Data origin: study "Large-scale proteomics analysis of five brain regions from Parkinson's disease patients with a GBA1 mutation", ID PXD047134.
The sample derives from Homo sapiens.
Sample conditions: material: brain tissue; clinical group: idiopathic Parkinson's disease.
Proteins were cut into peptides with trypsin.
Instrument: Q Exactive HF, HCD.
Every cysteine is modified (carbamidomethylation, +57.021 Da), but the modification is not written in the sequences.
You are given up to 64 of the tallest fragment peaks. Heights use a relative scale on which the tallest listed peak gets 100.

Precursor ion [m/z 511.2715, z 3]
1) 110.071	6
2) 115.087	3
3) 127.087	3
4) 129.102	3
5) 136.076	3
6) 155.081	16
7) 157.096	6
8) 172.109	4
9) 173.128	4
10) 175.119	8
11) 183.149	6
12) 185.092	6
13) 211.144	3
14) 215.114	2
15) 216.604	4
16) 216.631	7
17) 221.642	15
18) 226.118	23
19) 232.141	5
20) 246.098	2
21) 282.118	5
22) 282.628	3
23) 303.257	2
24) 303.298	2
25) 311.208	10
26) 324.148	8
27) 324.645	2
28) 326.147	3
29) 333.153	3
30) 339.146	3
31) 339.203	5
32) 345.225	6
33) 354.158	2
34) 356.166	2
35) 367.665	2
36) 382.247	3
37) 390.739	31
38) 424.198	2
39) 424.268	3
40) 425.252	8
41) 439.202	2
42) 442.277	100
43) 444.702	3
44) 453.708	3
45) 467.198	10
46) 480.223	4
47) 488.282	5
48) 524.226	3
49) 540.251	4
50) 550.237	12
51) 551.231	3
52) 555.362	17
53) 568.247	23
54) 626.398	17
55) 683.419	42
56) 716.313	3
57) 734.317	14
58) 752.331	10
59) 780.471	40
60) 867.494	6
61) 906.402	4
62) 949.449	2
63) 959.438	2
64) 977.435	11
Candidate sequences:
1. GSHGQTPSPGALPLGR, 99%
Mods: none
Molecular formula: C65H106N22O21
Explained intensity: 87%
Bond coverage: 13 of 15
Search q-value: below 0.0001
Order not fixed by the main ion series: G1-H3
Interpreted peaks:
  442.277 y4
  683.419 y7
  780.471 y8
  390.739 y8²⁺
  226.118 PGA internal
  568.247 b6
  555.362 y5
  626.398 y6
  155.081 PG internal
  221.642 y4²⁺
  734.317 b8-H2O
  550.237 b6-H2O
  977.435 b11
  752.331 b8
  467.198 b5
  175.119 y1
  324.148 b7-H2O²⁺
  425.252 y4-NH3
  110.071 Imm-H
  345.225 y3
  185.092 PS internal
  157.096 PS-CO internal
  867.494 y9
  183.149 LP-CO internal
  339.203 PGAL internal
  282.118 b3
  232.141 y2
  540.251 a6
  480.223 b11-H2O²⁺
  906.402 b10
  127.087 PG-CO internal
  211.144 LP internal
  424.268 y4-H2O
  444.702 b10-H2O²⁺
  333.153 b7²⁺
  339.146 b4
  453.708 b10²⁺
  439.202 a5
  324.645 b7-NH3²⁺
  959.438 b11-H2O
  215.114 y2-NH3
  949.449 a11
  367.665 b8-H2O²⁺